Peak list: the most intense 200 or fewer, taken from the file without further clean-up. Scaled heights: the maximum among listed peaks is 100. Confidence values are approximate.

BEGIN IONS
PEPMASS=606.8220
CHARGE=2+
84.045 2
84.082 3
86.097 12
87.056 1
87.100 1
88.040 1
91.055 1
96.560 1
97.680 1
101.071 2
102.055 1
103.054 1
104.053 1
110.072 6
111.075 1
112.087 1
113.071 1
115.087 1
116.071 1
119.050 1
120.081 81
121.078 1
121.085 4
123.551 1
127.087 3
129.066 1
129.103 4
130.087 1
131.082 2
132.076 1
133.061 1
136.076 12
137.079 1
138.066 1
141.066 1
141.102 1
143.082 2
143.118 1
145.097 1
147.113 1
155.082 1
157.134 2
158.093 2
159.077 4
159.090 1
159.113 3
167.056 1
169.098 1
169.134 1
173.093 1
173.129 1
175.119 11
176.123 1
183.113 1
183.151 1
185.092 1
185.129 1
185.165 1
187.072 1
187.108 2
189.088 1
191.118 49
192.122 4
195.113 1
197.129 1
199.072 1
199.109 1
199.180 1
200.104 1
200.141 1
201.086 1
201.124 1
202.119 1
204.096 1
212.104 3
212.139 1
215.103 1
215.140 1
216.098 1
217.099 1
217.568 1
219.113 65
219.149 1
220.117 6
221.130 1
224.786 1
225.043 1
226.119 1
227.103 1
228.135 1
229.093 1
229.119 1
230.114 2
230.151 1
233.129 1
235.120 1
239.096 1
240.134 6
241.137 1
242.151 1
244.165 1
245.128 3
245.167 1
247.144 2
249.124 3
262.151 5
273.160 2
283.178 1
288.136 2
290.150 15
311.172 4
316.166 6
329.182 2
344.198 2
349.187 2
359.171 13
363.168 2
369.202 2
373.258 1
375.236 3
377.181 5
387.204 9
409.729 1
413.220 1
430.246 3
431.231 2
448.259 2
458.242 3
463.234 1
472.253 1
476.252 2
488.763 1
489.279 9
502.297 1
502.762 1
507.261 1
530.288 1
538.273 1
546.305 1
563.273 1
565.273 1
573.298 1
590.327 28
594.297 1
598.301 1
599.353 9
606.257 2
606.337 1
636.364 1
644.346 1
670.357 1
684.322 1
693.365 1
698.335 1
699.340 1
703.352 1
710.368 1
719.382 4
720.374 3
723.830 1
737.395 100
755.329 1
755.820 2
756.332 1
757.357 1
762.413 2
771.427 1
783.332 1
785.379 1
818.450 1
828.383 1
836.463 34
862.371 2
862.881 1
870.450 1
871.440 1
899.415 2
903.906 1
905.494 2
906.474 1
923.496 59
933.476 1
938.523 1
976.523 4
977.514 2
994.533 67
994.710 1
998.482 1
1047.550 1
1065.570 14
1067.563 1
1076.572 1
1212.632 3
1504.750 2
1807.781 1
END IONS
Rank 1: FAASVFTNLSR
ID confidence: high
Modified residues: none
Chemical formula: C55H85N15O16
Calculated monoisotopic mass: 1211.6299 Da
Precursor mass error: -0.3 ppm
Share of listed intensity explained: 81%
Bonds covered: 10 of 10
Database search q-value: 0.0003
Residues the ladder does not order: none
What each peak is:
y1 175.119
y2 262.151
y3 375.236
y4 489.279
y5 590.327
y6 737.395
y6 2+ 369.202
y7 836.463
y8 923.496
y9 994.533
y10 1065.570
b2 219.113
b3 290.150
b4 377.181
b5 476.252
y1-NH3 158.093
y4-NH3 472.253
y5-NH3 573.298
y6-H2O 719.382
y6-NH3 720.374
y7-H2O 818.450
y7-H2O 2+ 409.729
y8-H2O 905.494
y8-NH3 906.474
y9-H2O 976.523
y9-NH3 977.514
y9-H2O 2+ 488.763
y10-H2O 1047.550
b4-H2O 359.171
b5-H2O 458.242
b9-H2O 933.476
a2 191.118
a4 349.187
a5 448.259
prec 1212.632
int. AA-CO 115.087
int. AS-CO 131.082
int. AS-H2O 141.066
int. AA 143.082
int. AS 159.077
int. SV-CO 159.113
int. SV-H2O 169.098
int. LS-CO 173.129
int. LS-H2O 183.113
int. SV 187.108
int. NL-CO 200.141
int. LS 201.124
int. AAS-H2O 212.104
int. TN 216.098
int. VF-CO 219.149
int. FT-CO 221.130
int. NL 228.135
int. AAS 230.114
int. VF 247.144
int. FT 249.124
int. TNL-H2O 311.172
int. TNL 329.182
int. FTN 363.168
L/I immonium 86.097
N immonium 87.056
R-NH3 immonium 112.087
F immonium 120.081
L/I immonium iso1 87.100
F immonium iso1 121.085
y1 iso1 176.123
a2 iso1 192.122
b2 iso1 220.117

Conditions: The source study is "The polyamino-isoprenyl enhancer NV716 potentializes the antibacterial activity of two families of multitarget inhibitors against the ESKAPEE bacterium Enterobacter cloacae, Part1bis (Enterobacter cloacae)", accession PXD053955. organism=Enterobacter cloacae. Experimental condition: strain: ATCC 23355; material: cell lysate; extract: streptavidin enrichment of click-labelled proteins. Digested with trypsin. Acquisition instrument: Q Exactive Plus. The peak lists were processed by MaxQuant, which moves fragments of known charge to their 1+ m/z.